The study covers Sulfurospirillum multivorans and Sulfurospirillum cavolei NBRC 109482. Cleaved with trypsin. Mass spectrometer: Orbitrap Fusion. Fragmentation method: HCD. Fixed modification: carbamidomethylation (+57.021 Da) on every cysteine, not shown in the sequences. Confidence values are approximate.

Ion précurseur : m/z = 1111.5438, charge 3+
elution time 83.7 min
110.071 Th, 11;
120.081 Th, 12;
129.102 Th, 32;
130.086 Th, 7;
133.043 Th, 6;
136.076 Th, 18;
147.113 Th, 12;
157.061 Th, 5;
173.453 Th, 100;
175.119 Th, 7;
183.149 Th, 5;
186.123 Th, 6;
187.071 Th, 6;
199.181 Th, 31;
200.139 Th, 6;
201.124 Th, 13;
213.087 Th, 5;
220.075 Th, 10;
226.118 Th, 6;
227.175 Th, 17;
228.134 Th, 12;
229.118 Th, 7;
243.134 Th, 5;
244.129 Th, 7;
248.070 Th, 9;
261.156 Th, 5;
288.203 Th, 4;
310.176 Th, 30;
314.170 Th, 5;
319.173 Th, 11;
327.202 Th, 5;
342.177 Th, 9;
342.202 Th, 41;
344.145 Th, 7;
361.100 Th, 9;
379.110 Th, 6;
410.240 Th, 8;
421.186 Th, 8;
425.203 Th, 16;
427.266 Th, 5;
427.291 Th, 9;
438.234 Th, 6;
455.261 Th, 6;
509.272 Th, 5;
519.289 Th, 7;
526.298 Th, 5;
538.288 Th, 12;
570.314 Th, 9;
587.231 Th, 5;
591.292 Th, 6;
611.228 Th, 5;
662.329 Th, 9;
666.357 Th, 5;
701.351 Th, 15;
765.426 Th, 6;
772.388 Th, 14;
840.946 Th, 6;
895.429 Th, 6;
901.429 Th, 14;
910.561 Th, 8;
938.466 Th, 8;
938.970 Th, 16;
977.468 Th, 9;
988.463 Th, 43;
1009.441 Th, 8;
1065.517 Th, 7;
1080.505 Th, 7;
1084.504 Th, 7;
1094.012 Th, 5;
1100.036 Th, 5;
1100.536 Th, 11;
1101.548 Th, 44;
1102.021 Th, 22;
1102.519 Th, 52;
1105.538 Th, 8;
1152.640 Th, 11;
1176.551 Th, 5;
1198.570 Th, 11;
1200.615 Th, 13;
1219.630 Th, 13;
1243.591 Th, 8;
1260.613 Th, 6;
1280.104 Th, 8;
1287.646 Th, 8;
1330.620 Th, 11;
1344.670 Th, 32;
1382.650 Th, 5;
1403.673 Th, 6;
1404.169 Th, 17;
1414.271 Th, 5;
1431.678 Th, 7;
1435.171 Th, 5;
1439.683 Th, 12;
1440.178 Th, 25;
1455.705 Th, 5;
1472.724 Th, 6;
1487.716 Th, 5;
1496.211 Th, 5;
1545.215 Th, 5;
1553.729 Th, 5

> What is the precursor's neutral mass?
Taking the proton mass 1.00728 off the m/z and then multiplying by 3 gives 3331.610 Da.

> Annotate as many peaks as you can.
F immonium at 120.08, y1-H2O at 129.10, y1-NH3 at 130.09, Y immonium at 136.08, y1 at 147.11, internal-EG at 187.07, a2 at 199.18, internal-LS at 201.12, b2 at 227.18, internal-LD at 229.12, internal-KD at 244.13, y2 at 310.18, y5-H2O 2+ at 342.18, b3 at 342.20, internal-DID at 344.15, y3 at 425.20, y4 at 538.29, b5 at 570.31, y5 at 701.35, y6 at 772.39, b16 2+ at 895.43, y7 at 901.43, y8 at 988.46, y19 2+ at 1065.52, y9 at 1101.55, p-H2O 3+ at 1105.54, y10 at 1200.62, y23 2+ at 1260.61, y11 at 1287.65, y12 at 1344.67, y13-NH3 at 1455.71, y13 at 1472.72, y27 2+ at 1496.21, y28-NH3 2+ at 1545.22, y28 2+ at 1553.73

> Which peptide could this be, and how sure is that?
LLDIDNEGSVFKDDLDAQGSVLSEAYLDYK
Posterior probability: 99%

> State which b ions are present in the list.
b2, b3, b5 and b16.

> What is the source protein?
Porin (SMUL_3013, A0AA86DZD5, Sulfurospirillum multivorans), residues 83 to 112.